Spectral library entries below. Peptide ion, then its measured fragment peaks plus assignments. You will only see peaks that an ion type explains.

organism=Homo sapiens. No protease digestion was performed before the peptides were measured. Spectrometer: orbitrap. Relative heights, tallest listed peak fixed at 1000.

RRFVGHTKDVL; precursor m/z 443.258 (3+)
<pre>
110.071 101 imm(H)
132.102 132 y1
157.108 26 b2++
231.171 45 y2
368.704 42 b6-NH3++
599.340 55 b5-NH3
616.368 26 b5
753.427 117 b6
826.479 66 a7
836.463 100 b7-H2O
854.474 52 b7
964.558 51 b8-H2O
982.568 255 b8
1097.596 1000 b9
</pre>
Estimated probability: 99%

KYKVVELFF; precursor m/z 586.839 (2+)
<pre>
120.081 1000 imm(F)
136.076 627 imm(Y)
166.087 208 y1
292.167 40 b2
313.156 83 y2
420.261 24 b3
501.320 29 b4-H2O
747.441 58 b6
832.532 51 a7
842.512 26 b7-H2O
860.527 67 b7
864.497 25 y7-NH3
</pre>
Estimated probability: 99%

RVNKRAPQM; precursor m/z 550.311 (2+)
<pre>
358.143 17 y3-NH3
363.230 12 b6++
375.169 21 y3
475.785 12 b8++
498.314 13 b4
637.389 36 b5-NH3
654.417 41 b5
708.426 65 b6-NH3
730.404 11 y6
805.477 23 b7-NH3
822.504 29 b7
827.418 13 y7-NH3
844.445 41 y7
933.536 30 b8-NH3
943.514 49 y8
1099.614 1000 precursor
</pre>
Estimated probability: 99%

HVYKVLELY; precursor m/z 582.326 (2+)
<pre>
110.071 1000 imm(H)
136.076 405 imm(Y)
182.081 298 y1
185.165 59 int(VL-CO)
209.140 656 a2
213.159 76 int(VL)
215.139 230 int(LE-CO)
237.135 545 b2
243.134 175 int(LE)
292.166 93 int(YK)
295.165 161 y2
305.180 61 b5-H2O++
342.201 72 int(VLE)
370.726 64 b6++
382.187 177 b3-H2O
391.234 77 int(VYK)
400.198 229 b3
504.318 65 int(YKVL)
528.292 107 b4
609.351 175 b5-H2O
627.360 68 b5
712.450 214 a6
740.447 77 b6
869.486 73 b7
</pre>
Estimated probability: 99%

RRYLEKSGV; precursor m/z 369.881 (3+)
<pre>
118.086 470 y1
136.076 222 imm(Y)
175.108 279 y2
359.703 453 b5++
415.239 119 b6-NH3++
458.262 157 b3-H2O
459.247 195 b3-NH3
487.265 109 b8-NH3++
572.330 255 b4-NH3
690.404 671 a5
701.373 532 b5-NH3
718.400 159 b5
829.466 105 b6-NH3
846.494 1000 b6
915.515 410 b7-H2O
933.526 211 b7
962.554 630 a8
990.548 361 b8
1107.625 489 precursor
</pre>
Estimated probability: 99%